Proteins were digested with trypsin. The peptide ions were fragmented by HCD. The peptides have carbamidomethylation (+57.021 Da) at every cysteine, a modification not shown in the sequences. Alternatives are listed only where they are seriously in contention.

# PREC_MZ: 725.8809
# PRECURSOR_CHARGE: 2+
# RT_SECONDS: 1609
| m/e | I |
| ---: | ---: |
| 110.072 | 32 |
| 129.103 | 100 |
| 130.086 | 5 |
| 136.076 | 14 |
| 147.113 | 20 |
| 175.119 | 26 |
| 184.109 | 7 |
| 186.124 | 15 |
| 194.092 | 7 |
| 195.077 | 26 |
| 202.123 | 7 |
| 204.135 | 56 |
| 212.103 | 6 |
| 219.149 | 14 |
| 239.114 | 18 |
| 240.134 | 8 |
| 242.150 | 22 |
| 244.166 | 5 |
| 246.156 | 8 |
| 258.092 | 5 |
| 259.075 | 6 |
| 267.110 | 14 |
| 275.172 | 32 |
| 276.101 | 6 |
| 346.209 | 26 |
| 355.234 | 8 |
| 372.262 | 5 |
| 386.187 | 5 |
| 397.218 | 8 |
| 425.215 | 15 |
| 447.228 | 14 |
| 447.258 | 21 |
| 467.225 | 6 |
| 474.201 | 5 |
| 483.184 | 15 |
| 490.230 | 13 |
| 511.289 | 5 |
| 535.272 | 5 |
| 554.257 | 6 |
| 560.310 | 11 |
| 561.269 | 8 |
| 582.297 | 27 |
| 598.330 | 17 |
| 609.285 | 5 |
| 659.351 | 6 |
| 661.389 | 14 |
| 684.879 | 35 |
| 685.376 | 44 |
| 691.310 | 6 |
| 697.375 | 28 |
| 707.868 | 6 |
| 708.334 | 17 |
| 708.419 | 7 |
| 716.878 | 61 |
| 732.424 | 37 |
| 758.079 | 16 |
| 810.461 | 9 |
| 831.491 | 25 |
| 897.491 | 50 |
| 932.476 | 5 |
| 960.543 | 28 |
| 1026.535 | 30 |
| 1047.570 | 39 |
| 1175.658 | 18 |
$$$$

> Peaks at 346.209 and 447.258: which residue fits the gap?
A difference of 101.049 is observed; it matches threonine (T), residue mass 101.048.

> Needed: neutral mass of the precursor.
1449.747 Da, from (m/z − 1.00728) × 2.

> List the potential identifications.
QM(+15.99)KSEVATLTAAGK
How sure: very strong, 99%

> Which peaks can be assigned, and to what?
147.11: y1 | 204.14: y2 | 275.17: y3 | 346.21: y4 | 447.26: y5 | 661.39: y7 | 732.42: y8 | 831.49: y9 | 960.54: y10 | 1047.57: y11 | 1175.66: y12 | 276.10: b2 | 129.10: y1-H2O | 130.09: y1-NH3 | 186.12: y2-H2O | 212.10: b2-CH4SO | 258.09: b2-H2O | 259.08: b2-NH3 | 386.19: b3-H2O | 474.20: b4-NH3 | 716.88: precursor-H2O 2+